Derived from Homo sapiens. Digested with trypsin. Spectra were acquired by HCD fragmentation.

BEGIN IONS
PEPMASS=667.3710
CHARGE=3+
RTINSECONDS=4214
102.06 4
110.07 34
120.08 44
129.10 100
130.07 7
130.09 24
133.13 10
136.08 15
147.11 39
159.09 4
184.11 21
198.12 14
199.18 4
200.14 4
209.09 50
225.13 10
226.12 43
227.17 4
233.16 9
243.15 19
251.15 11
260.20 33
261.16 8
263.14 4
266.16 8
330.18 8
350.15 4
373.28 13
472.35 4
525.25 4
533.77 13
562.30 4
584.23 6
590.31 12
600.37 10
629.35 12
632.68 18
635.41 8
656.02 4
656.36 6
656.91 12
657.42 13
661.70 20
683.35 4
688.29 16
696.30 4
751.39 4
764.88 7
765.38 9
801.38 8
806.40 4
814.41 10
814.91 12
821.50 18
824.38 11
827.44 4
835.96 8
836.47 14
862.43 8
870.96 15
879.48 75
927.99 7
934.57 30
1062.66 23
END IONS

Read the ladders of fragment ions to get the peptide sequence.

The precursor ion at m/z 667.3710 carries charge 3+, so its neutral mass is 1999.091 Da.

y series (read from the C-terminus; start 19.018, water plus a proton):
y1 147.11: +128.09 = K
y2 260.20: +113.09 = L/I
y3 373.28: +113.08 = L/I
y4 472.35: +99.07 = V
y5 635.41: +163.06 = Y
y6 821.50: +186.09 = W
y7 934.57: +113.07 = L/I
y8 1062.66: +128.09 = K
Delta mass, final y ion to intact peptide (MH+): 937.44 = an unassigned stretch

b series, N-terminal end first, starting from the mass of a proton (1.007):
b2 243.15: +242.14 = perhaps E + L/I, or K + N (order unknown)
b3 330.18: +87.03 = S
b 688.29: +358.11 = an unassigned stretch
b 801.38: +113.09 = L/I

Between the cleavages of b 801.38 and y 1062.66, by the precursor mass: 137.07 = H

So far the sequence reads <gap 242.14>S<gap 358.11>LHKLWYVLLK, with masses in place of the unread parts. L is written for L/I.

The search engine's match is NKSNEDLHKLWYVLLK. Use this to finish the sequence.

242.14 = NK (calculated 242.138)
358.11 = NED (calculated 358.112)
Peptide mass: 1999.089 Da (calculated).

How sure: confident
Interpreted peaks:
immonium E	102.06
immonium H	110.07
y1-H2O	129.10
y1-NH3	130.09
immonium Y	136.08
y1	147.11
immonium W	159.09
internal-LL-CO	199.18
b2-H2O	225.13
b2-NH3	226.12
internal-LL	227.17
b2	243.15
internal-LH	251.15
y2	260.20
internal-YV	263.14
internal-HK	266.16
b3	330.18
internal-WY	350.15
y3	373.28
y4	472.35
b9-NH3^2+	525.25
b9^2+	533.77
b10^2+	590.31
y9^2+	600.37
y5	635.41
y10^2+	656.91
p-NH3^3+	661.70
b11^2+	683.35
b6	688.29
b12^2+	764.88
b12^2+ iso1	765.38
b7	801.38
b13^2+	814.41
b13^2+ iso1	814.91
y6	821.50
y13-NH3^2+	827.44
y13^2+	835.96
y13^2+ iso1	836.47
b14-NH3^2+	862.43
b14^2+	870.96
y14^2+	879.48
y7	934.57
y8	1062.66